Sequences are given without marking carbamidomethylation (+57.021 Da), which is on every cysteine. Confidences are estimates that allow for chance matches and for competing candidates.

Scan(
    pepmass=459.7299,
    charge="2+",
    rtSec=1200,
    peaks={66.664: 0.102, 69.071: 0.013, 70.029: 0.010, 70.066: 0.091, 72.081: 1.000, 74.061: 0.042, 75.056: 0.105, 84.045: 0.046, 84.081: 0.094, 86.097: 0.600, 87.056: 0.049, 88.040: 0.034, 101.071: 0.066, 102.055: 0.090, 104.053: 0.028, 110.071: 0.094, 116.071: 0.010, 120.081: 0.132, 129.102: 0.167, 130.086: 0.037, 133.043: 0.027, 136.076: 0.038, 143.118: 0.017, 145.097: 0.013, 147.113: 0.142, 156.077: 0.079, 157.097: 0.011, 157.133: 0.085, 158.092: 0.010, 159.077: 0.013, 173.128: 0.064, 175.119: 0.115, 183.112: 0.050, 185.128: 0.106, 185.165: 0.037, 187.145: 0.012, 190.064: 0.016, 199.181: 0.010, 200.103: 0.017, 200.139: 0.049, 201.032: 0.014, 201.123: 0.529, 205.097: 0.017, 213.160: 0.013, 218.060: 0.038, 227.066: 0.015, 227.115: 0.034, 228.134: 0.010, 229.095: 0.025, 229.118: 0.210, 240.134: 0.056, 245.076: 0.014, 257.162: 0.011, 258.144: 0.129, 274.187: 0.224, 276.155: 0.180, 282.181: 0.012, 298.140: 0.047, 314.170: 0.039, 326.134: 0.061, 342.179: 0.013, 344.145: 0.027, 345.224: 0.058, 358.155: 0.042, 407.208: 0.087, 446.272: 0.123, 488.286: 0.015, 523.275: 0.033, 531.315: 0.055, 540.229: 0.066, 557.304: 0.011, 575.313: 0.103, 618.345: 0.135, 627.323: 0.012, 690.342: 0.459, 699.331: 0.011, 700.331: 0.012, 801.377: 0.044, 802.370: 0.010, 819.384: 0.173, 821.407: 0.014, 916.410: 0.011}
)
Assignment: VEDETGIR
Estimated probability: 99%
Also possible: nothing close
Mods: none
Formula: C37H63N11O16
Monoisotopic mass: 917.4454 Da
Error: -0.2 ppm
Explained intensity: 55%
Cleavages seen: 6 of 7
Species: Giardia intestinalis
Order not shown by the fragments: G6-I7
Peak identities:
* 72.08 = imm(V)
* 74.06 = imm(T)
* 84.05 = imm(E-H2O)
* 86.10 = imm(L/I)
* 88.04 = imm(D)
* 102.06 = imm(E)
* 158.09 = y1-NH3
* 159.08 = int TG
* 175.12 = y1
* 201.12 = a2
* 227.07 = int ED-H2O
* 229.12 = b2
* 245.08 = int ED
* 326.13 = b3-H2O
* 344.15 = b3
* 345.22 = y3
* 446.27 = y4
* 557.30 = y5-H2O
* 575.31 = y5
* 690.34 = y6
* 801.38 = y7-H2O
* 819.38 = y7

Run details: Sample organism: Giardia lamblia ATCC 50803. Sample conditions: material: trophozoite cells; medium: TYI-S-33; strain: WB-C6; genotype: parental, metronidazole sensitive. Digestion protease: trypsin. Acquisition details: instrument Q Exactive Plus, fragmentation HCD.